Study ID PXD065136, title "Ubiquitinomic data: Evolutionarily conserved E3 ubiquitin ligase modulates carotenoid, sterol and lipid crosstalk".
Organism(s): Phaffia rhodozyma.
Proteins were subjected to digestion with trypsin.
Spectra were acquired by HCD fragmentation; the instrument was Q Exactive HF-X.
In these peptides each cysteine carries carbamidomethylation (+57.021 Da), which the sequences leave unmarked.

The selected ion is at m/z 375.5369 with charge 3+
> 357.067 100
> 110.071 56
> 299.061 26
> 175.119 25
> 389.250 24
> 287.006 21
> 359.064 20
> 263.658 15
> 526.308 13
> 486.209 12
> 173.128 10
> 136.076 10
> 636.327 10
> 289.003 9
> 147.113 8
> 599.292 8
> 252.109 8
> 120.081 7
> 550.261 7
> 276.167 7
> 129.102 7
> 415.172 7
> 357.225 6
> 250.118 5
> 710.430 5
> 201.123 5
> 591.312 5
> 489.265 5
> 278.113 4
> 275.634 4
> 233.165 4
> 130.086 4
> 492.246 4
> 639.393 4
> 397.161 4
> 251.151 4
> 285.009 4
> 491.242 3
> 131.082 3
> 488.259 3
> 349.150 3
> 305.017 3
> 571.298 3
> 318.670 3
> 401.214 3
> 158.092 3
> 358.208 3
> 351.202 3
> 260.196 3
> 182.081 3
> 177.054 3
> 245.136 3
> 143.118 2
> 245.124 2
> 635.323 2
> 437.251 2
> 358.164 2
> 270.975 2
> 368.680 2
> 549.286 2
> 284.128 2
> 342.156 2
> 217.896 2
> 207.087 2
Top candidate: HNYALHLTR, probability 99%
Precursor mass error: +0.2 ppm; Bonds covered: 7 of 8; From protein: Chaperone, endoplasmic reticulum protein-folding, fungi (A0A0F7SGH9); Location: 180-188; Protein's organism: Phaffia rhodozyma; Precursor neutral mass: 1123.589 Da
Peak assignments: y1 (175.119), y2 (276.167), y3 (389.250), y4 (526.308), y4^2 (263.658), y5 (639.393), y6 (710.430), y7^2 (437.251), b2 (252.109), b3 (415.172), b4 (486.209), b5 (599.292), b6^2 (368.680), y1-17 (158.092), b3-18 (397.161), a5 (571.298), int(NYA) (349.150), immonium H (110.071), immonium Y (136.076)